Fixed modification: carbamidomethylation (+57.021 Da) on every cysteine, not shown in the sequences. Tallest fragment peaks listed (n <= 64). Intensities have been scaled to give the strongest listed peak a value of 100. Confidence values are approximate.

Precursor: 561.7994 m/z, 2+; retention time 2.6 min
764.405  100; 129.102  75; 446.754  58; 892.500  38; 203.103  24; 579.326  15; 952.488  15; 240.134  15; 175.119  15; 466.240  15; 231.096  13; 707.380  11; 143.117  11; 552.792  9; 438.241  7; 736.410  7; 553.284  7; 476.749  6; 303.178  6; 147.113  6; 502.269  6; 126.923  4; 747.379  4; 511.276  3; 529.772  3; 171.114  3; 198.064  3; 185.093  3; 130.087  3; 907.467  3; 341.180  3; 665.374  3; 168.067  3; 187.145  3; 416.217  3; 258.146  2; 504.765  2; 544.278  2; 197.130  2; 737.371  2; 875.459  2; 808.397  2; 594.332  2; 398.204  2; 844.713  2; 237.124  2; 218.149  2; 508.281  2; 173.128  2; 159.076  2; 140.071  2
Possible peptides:
* TEKGQIYQR, probability 99%
Molecular formula: C48H79N15O16
Calculated mass: 1121.5829 Da
Error: +1.2 ppm
Bonds covered: 8 of 8
Precursor neutral mass: 1121.584 Da
Matched peaks:
764.405  100 y6; 129.102  75 ?; 446.754  58 y7++; 892.500  38 y7; 203.103  24 a2; 579.326  15 y4; 952.488  15 ?; 240.134  15 internal EK-H2O; 175.119  15 y1; 466.240  15 y3; 231.096  13 b2; 707.380  11 y5; 143.117  11 ?; 552.792  9 precursor-H2O++; 438.241  7 y7-NH3++; 736.410  7 ?; 553.284  7 precursor-NH3++; 476.749  6 ?; 303.178  6 y2; 147.113  6 ?; 502.269  6 y8-H2O++; 126.923  4 ?; 747.379  4 y6-NH3; 511.276  3 y8++; 529.772  3 ?; 171.114  3 ?; 198.064  3 ?; 185.093  3 ?; 130.087  3 ?; 907.467  3 ?; 341.180  3 b3-H2O; 665.374  3 ?; 168.067  3 ?; 187.145  3 ?; 416.217  3 b4; 258.146  2 internal EK; 504.765  2 ?; 544.278  2 b5; 197.130  2 ?; 737.371  2 ?; 875.459  2 ?; 808.397  2 ?; 594.332  2 ?; 398.204  2 b4-H2O; 844.713  2 ?; 237.124  2 ?; 218.149  2 ?; 508.281  2 ?; 173.128  2 ?; 159.076  2 ?; 140.071  2 ?

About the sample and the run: The protease used was trypsin. Ions fragmented via HCD.